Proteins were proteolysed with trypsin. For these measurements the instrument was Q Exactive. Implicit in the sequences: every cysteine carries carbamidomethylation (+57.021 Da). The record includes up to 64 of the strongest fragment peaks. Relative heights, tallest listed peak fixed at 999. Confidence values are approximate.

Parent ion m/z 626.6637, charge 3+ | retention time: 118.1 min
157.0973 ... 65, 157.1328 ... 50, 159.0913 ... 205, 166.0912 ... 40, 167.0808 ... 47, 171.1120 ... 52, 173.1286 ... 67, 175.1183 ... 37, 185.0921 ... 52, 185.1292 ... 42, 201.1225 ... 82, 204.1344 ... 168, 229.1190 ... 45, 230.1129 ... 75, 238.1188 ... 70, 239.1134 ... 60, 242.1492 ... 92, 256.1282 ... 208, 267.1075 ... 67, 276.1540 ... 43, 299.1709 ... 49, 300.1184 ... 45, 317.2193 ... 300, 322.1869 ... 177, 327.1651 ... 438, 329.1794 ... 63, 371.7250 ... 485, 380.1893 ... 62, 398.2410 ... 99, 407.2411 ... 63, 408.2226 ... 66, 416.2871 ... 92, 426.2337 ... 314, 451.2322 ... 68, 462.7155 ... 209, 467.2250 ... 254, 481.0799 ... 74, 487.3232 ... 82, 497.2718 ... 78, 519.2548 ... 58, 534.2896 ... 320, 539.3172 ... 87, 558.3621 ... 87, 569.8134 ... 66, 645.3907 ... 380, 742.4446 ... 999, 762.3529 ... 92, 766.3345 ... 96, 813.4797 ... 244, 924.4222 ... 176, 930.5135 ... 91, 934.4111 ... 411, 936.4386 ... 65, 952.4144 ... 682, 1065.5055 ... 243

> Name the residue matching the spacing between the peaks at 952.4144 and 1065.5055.
The residue matching the gap of 113.0911 is leucine or isoleucine (L/I), residue mass 113.0841.

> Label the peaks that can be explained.
204.1344 y2 +GK, 317.2193 y3 +I, 416.2871 y4 +V, 487.3232 y5 +A, 558.3621 y6 +A, 645.3907 y7 +S, 742.4446 y8 +P, 371.7250 y8(2+), 813.4797 y9 +A, 407.2411 y9(2+), 229.1190 b2 +VE, 467.2250 b4 +TH, 766.3345 b7 +PDS, 952.4144 b8 +W, 1065.5055 b9 +I, 398.2410 y9-18(2+), 934.4111 b8-18, 201.1225 a2, 924.4222 a8, 157.0973 internal PS-28, 157.1328 internal IA-28, 167.0808 internal PS-18, 171.1120 internal AV, 185.0921 internal PS, 185.1292 internal IA, 230.1129 internal SAA, 238.1188 internal APS-18, 239.1134 internal TH, 242.1492 internal AAV, 256.1282 internal APS, 300.1184 internal PDS, 327.1651 internal APSA, 329.1794 internal SAAV, 426.2337 internal PSAAV, 539.3172 internal PSAAVI, 159.0913 imm W

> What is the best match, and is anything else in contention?
VETHPDSWIAPSAAVIGK, probability 0.99